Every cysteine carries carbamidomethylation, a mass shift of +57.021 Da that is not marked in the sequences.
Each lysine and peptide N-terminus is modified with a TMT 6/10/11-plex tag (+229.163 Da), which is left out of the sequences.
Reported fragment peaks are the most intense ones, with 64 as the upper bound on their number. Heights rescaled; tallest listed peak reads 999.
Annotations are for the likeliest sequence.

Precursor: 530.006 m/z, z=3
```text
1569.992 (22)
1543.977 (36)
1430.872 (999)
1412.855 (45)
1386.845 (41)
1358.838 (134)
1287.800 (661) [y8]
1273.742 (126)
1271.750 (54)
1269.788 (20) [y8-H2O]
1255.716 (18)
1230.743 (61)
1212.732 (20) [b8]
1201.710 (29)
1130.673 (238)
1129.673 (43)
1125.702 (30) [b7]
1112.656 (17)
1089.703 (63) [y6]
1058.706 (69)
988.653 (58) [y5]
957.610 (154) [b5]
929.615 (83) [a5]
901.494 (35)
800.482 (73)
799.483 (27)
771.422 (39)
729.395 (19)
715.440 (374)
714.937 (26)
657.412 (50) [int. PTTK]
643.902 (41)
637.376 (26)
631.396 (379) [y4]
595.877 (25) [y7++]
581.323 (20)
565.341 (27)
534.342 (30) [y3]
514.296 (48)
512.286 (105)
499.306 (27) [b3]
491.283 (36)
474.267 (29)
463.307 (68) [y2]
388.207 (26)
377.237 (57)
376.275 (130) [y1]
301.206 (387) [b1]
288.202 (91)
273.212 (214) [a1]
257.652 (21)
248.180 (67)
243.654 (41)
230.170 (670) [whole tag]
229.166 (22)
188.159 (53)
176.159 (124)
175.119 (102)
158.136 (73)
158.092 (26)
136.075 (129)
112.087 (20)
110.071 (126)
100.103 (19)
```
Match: APTTKPASK
Assignment confidence: almost certain
Mods: only the fixed ones | Formula: C63[13C]12H129N14[15N]3O19 | Intensity explained: 44% | Cleavages seen: 8 of 8 | Protein: Microtubule-actin cross-linking factor 1 (NEMVEDRAFT_v1g189121, A7SF35) | Protein's organism: Nematostella vectensis | Measured neutral mass: 1586.996 Da | Residues the ladder does not order: none

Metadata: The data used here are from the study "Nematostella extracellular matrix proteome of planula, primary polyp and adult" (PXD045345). Sample origin: Nematostella vectensis. Sample details: material: decellularized mesoglea (extracellular matrix). The peptides result from digestion with trypsin. These spectra were measured on Q Exactive.